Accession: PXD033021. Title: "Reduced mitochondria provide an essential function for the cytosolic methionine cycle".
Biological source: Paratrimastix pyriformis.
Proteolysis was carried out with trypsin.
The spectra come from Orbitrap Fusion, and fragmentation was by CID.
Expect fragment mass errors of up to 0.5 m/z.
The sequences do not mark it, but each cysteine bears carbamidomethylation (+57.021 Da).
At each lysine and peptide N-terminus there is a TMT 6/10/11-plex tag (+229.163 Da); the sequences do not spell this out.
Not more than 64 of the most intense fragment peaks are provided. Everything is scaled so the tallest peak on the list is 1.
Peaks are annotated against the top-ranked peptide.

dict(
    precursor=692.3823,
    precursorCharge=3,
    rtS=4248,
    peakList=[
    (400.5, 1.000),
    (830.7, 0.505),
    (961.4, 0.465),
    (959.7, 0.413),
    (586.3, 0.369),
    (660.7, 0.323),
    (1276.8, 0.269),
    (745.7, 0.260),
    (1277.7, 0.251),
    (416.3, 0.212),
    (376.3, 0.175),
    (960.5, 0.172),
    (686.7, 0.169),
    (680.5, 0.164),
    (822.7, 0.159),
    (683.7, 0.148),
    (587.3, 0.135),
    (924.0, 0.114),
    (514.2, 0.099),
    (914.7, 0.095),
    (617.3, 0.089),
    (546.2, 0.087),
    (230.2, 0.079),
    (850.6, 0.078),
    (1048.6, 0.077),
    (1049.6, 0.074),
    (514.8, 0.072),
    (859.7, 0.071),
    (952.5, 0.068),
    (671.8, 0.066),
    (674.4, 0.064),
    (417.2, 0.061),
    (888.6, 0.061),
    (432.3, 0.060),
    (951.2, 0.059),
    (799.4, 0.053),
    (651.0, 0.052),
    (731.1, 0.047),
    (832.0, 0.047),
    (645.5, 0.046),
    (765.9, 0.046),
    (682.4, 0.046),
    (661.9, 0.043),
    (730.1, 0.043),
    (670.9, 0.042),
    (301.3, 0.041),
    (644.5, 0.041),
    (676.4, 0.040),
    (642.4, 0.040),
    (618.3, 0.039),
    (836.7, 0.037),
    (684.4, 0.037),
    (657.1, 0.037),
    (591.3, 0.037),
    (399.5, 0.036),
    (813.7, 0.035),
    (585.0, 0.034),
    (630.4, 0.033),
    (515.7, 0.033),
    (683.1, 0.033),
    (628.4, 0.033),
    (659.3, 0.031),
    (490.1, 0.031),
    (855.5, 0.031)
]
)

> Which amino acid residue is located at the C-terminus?
Lysine, written K.

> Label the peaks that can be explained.
ion	m/z
y1 +K	376.3
y3 +PI	586.3
y5 2+ +GR	400.5
y6 +D	914.7
y7 2+ +I	514.2
y10 2+ +GSE	651.0
y12 2+ +AS	730.1
y14 2+ +NA	822.7
b1 +A	301.3
b2 +M	432.3
b3 +N	546.2
b4 +A	617.3
b9	1048.6
b11 +ID	1276.8
b13 2+ +GR	745.7
b15 2+ +PI	850.6
parent-H2O 3+	686.7
y3 isotope	587.3
b4 isotope	618.3
b11 isotope	1277.7

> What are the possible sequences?
1) AMNAASGSEIDGRPIK (very strong, 99%)

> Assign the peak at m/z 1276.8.
m/z 1276.8 corresponds to b11, i.e. the first 11 residues (AMNAASGSEID), charge 1+.

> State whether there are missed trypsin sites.
None.

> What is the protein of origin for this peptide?
Nucleolin S homeolog (PAPYR_8034, A0ABQ8UBH7), residues 224 to 239.